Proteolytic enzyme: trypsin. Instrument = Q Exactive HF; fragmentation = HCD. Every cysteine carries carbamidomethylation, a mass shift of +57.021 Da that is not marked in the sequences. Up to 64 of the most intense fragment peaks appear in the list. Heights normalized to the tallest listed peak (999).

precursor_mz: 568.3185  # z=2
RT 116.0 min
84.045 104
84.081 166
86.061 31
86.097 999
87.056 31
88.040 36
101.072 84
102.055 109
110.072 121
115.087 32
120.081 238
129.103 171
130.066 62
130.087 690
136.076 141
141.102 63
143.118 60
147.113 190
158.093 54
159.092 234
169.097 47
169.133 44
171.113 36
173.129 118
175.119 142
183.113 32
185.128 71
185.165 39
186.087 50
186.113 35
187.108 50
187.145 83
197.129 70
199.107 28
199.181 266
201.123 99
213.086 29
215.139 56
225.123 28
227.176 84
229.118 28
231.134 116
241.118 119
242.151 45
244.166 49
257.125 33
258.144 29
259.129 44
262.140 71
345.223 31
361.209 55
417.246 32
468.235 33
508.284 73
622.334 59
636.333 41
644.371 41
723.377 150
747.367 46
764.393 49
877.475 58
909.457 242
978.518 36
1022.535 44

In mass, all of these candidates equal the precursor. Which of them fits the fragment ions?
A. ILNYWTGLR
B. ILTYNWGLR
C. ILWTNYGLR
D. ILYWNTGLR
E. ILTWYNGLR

C.

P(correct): 99%
Marked peaks: 175.119 y1, 345.223 y3, 508.284 y4, 622.334 y5, 723.377 y6, 909.457 y7, 1022.535 y8, 227.176 b2, 158.093 y1-NH3, 199.181 a2, 86.097 imm L/I, 87.056 imm N, 136.076 imm Y, 159.092 imm W